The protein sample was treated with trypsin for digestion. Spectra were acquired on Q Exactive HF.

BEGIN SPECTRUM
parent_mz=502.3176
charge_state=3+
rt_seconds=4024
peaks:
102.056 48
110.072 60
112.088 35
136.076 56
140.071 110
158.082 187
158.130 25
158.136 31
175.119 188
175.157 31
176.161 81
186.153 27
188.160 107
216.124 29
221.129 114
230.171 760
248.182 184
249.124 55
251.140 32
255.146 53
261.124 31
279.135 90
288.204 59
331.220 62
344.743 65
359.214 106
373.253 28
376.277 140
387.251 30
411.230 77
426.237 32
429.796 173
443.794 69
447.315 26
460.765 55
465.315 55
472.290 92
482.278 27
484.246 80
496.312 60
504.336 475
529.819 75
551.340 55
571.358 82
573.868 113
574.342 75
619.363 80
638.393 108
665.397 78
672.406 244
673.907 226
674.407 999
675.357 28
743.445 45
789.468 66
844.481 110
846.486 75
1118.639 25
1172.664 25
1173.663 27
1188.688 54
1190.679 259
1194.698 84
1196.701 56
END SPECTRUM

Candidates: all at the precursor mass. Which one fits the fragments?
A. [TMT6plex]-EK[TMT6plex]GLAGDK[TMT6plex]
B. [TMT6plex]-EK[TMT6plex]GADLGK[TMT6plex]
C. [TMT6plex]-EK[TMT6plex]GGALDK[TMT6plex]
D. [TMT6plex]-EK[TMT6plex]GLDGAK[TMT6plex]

D = [TMT6plex]-EK[TMT6plex]GLDGAK[TMT6plex]. b and y ions that find a matching peak: 7 for A, 5 for B, 5 for C and 10 for D.

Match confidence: 99%
Peak identities: 376.277 (y1); 447.315 (y2); 504.336 (y3); 619.363 (y4); 789.468 (y6); 573.868 (y7++); 359.214 (b1); 387.251 (b3++); 443.794 (b4++); 529.819 (b6++); 331.220 (a1); 496.312 (parent-H2O+++); 102.056 (imm. E); 230.171 (whole tag)